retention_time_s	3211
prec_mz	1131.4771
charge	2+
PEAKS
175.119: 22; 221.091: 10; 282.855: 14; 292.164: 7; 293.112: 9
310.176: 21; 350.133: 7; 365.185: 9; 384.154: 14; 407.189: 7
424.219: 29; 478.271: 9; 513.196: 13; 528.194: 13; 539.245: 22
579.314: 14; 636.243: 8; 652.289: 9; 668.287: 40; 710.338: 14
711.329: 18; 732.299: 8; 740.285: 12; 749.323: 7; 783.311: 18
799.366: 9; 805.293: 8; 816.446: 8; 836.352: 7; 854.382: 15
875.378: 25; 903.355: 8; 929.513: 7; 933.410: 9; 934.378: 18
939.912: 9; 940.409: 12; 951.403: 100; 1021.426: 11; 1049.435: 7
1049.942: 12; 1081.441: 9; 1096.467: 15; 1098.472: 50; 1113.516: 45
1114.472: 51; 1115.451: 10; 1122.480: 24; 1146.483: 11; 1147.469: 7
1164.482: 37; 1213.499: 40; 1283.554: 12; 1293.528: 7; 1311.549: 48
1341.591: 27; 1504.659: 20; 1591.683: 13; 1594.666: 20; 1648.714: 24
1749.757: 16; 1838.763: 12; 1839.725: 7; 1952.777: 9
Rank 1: YGYETGSYKDFPADEDNYK (high)
Modified residues: none
Mass error: -1.8 ppm
Bond coverage: 16 of 18
Protein: OmpA-related protein (PBR_2166, D8DWT8)
Species: Segatella baroniae
Observed mass: 2260.940 Da
Order not fixed by the main ion series: P12-A13, Y18-K19
Peak labels:
y2 310.176
y3 424.219
y4 539.245
y5 668.287
y6 783.311
y8 951.403
y9 1098.472
y10 1213.499
y11 1341.591
y12 1504.659
y13 1591.683
y14 1648.714
y15 1749.757
y15++ 875.378
y16++ 939.912
y17++ 1021.426
y18++ 1049.942
b2 221.091
b3 384.154
b4 513.196
b10 1164.482
b11 1311.549
b14 1594.666
b17 1952.777
y2-H2O 292.164
y3-NH3 407.189
y8-NH3 934.378
y9-NH3 1081.441
b7-H2O 740.285
b8-H2O 903.355
b11-H2O 1293.528
a11 1283.554
precursor-H2O++ 1122.480
int YE 293.112
int GYE 350.133
int PADED 528.194
y16++ M+1 940.409

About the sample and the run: Sampled organism(s): Segatella baroniae B14. The sample: strain: B14; material: cells; medium: M2-B. Proteolysis was carried out with trypsin. Acquisition details: instrument Q Exactive HF, fragmentation HCD.